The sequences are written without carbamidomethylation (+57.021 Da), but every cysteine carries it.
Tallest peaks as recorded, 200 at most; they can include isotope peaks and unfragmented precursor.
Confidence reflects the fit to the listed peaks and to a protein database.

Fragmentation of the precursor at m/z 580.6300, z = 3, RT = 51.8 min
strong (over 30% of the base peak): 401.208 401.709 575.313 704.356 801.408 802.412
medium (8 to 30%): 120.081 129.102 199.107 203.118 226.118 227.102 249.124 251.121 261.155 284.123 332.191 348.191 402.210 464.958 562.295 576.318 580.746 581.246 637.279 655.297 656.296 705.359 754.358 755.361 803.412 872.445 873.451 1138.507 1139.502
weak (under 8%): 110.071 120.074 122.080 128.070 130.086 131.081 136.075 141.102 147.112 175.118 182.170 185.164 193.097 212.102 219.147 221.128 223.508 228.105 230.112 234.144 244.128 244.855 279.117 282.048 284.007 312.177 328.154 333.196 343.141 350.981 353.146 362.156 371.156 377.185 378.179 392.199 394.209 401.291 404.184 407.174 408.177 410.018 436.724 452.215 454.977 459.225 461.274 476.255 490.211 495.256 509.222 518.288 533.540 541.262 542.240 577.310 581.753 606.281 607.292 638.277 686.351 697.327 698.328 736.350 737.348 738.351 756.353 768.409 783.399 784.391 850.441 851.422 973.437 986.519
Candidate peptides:
  FMQTFVLAPEGSVANK via the M+1 peak (fairly high, 90%)
Formula: C79H123N19O23S; Intensity explained: 71%; Bond coverage: 11 of 15; Organism: Homo sapiens
Assignments: 120.081 (immonium F); 129.102 (y1-H2O); 130.086 (y1-NH3); 131.081 (y2²⁺); 147.112 (y1); 199.107 (internal PE-CO); 212.102 (internal QT-H2O); 221.128 (internal TF-CO); 227.102 (internal PE); 228.105 (internal PE 13C); 230.112 (internal QT); 244.128 (y2-NH3); 249.124 (internal TF); 251.121 (a2); 261.155 (y2); 279.117 (b2); 284.123 (internal PEG); 332.191 (y3); 333.196 (y3 13C); 348.191 (internal TFV); 371.156 (internal PEGS); 392.199 (y8-H2O²⁺); 401.208 (y8²⁺); 401.709 (y8²⁺ 13C); 402.210 (y8²⁺ 13C2); 407.174 (b3); 436.724 (y9²⁺); 461.274 (internal TFVL); 490.211 (b4-H2O); 518.288 (y5); 541.262 (internal PEGSVA); 575.313 (y6); 576.318 (y6 13C); 637.279 (b5-H2O); 638.277 (b5-H2O 13C); 686.351 (y7-H2O); 704.356 (y7); 705.359 (y7 13C); 736.350 (b6-H2O); 737.348 (b6-H2O 13C); 738.351 (b6-H2O 13C2); 754.358 (b6); 755.361 (b6 13C); 783.399 (y8-H2O); 801.408 (y8); 802.412 (y8 13C); 803.412 (y8 13C2); 872.445 (y9); 873.451 (y9 13C)

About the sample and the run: Source species: Homo sapiens. Protease: trypsin. Frag. method: HCD.